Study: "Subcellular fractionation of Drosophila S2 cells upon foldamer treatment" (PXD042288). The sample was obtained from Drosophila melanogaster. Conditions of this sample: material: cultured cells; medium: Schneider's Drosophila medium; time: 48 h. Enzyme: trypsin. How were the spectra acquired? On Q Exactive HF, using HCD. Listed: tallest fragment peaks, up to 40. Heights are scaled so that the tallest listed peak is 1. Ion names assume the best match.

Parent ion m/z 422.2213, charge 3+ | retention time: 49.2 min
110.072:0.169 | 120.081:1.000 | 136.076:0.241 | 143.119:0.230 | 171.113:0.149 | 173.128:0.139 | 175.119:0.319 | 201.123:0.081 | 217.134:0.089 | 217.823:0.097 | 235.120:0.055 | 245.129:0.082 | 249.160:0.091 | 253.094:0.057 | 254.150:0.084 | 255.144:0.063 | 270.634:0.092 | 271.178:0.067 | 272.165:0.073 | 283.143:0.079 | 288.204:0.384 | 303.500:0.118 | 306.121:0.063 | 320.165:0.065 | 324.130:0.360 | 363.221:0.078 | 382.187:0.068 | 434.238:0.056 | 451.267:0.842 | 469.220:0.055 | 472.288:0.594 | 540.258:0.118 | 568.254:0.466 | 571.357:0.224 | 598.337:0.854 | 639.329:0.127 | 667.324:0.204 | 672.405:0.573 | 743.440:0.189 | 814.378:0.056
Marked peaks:
175.119,y1
288.204,y2
451.267,y3
598.337,y4
324.130,b3
568.254,b5
667.324,b6
271.178,y2-17
434.238,y3-17
306.121,b3-18
540.258,a5
639.329,a6
217.134,internal PF-28
235.120,internal HP
245.129,internal PF
253.094,internal DH
382.187,internal HPF
110.072,imm H
120.081,imm F
136.076,imm Y
Ranked matches:
1. ADHPFVFYIR (prob. 99%)
PTMs: none | Formula: C62H85N15O14 | Calculated mass: 1263.6400 Da | Source protein: Serpin 42Dc, isoform A (Spn42Dc, A1Z6R4) | Neutral mass: 1263.642 Da | Stretches of unproven order: A1-H3, P4-F5
Probable second peptide in the scan: VATVSLPR [z=2] - b2 171.113, y4 472.288, y5 571.357, y6 672.405, y7 743.440